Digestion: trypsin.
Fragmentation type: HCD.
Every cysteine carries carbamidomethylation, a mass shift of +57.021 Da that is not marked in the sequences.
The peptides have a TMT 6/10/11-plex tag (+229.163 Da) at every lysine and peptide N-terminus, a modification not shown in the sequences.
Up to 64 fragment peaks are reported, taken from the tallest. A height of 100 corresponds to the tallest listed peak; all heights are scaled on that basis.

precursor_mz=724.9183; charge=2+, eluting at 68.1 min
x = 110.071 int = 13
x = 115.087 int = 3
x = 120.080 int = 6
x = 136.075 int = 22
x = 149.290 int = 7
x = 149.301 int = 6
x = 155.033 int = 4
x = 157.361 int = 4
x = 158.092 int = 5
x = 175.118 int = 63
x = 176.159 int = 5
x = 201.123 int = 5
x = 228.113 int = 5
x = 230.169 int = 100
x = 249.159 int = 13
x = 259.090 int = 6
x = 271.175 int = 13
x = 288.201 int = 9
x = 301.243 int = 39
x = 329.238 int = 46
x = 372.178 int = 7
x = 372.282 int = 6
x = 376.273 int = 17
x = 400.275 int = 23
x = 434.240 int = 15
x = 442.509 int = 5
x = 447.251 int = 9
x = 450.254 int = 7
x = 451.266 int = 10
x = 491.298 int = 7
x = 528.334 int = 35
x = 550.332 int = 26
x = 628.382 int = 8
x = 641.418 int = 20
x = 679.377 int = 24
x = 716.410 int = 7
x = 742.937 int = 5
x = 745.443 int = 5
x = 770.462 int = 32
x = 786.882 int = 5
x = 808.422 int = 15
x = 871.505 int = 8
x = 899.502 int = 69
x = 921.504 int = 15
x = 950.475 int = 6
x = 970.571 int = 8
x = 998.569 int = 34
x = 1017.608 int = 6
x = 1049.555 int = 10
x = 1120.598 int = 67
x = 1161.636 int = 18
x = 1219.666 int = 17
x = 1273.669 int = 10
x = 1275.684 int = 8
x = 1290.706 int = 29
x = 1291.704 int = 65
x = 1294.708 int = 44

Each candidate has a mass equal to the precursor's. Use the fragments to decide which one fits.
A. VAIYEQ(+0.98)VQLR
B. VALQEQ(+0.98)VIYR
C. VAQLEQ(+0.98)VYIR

C (VAQLEQ(+0.98)VYIR).

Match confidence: 0.99
Fragment annotation:
| m/z | ion |
|---|---|
| 175.118 | y1 |
| 288.201 | y2 |
| 451.266 | y3 |
| 550.332 | y4 |
| 679.377 | y5 |
| 808.422 | y6 |
| 921.504 | y7 |
| 1049.555 | y8 |
| 1120.598 | y9 |
| 329.238 | b1 |
| 400.275 | b2 |
| 528.334 | b3 |
| 641.418 | b4 |
| 770.462 | b5 |
| 899.502 | b6 |
| 998.569 | b7 |
| 1161.636 | b8 |
| 158.092 | y1-NH3 |
| 271.175 | y2-NH3 |
| 434.240 | y3-NH3 |
| 301.243 | a1 |
| 372.282 | a2 |
| 871.505 | a6 |
| 970.571 | a7 |
| 716.410 | precursor-NH3++ |
| 259.090 | EQ(+0.98) internal |
| 372.178 | LEQ(+0.98) internal |
| 136.075 | imm Y |
| 230.169 | cleaved tag |